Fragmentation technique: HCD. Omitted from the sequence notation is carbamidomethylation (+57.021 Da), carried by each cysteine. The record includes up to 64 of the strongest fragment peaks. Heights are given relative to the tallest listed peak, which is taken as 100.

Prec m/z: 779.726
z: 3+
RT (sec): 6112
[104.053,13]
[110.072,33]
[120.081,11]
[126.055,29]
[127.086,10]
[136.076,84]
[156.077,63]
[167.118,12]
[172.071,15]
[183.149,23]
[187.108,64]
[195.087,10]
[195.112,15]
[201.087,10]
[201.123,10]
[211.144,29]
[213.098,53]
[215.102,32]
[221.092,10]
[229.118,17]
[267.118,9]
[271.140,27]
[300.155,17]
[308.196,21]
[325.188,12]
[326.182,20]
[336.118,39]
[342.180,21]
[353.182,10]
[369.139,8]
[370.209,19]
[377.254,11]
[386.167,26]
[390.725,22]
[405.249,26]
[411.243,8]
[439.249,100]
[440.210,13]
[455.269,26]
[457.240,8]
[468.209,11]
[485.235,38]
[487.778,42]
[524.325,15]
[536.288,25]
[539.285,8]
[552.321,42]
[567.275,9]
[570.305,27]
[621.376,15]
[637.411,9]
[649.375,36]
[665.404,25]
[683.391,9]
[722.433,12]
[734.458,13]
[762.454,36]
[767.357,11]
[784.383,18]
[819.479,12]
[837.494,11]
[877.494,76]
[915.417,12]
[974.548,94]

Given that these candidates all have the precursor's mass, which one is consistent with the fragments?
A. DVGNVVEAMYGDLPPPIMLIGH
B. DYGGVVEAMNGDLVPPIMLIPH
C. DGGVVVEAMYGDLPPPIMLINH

Result: A, DVGNVVEAMYGDLPPPIMLIGH.

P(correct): 99%
Annotated peaks:
| m/z | ion |
|---|---|
| 104.05 | imm(M) |
| 110.07 | imm(H) |
| 136.08 | imm(Y) |
| 156.08 | y1 |
| 167.12 | internal-PP-CO |
| 172.07 | internal-GN |
| 183.15 | internal-LP-CO |
| 187.11 | a2 |
| 195.09 | y2-H2O |
| 195.11 | internal-PP |
| 201.09 | internal-EA |
| 201.12 | internal-VE-CO |
| 211.14 | internal-LP |
| 213.10 | y2 |
| 215.10 | b2 |
| 221.09 | internal-YG |
| 229.12 | internal-VE |
| 271.14 | internal-VGN |
| 300.16 | internal-VEA |
| 308.20 | internal-LPP |
| 326.18 | y3 |
| 336.12 | internal-YGD |
| 369.14 | b4-NH3 |
| 370.21 | internal-VGNV |
| 386.17 | b4 |
| 390.73 | y7++ |
| 405.25 | internal-LPPP |
| 439.25 | y8++ |
| 455.27 | internal-PIML |
| 457.24 | a5 |
| 468.21 | b5-NH3 |
| 485.24 | b5 |
| 487.78 | y9++ |
| 536.29 | internal-PPPIM |
| 552.32 | internal-PPIML |
| 567.28 | b6-NH3 |
| 570.31 | y5 |
| 649.38 | internal-PPPIML |
| 665.40 | internal-PPIMLI |
| 683.39 | y6 |
| 767.36 | b8-NH3 |
| 784.38 | b8 |
| 877.49 | y8 |
| 915.42 | b9 |
| 974.55 | y9 |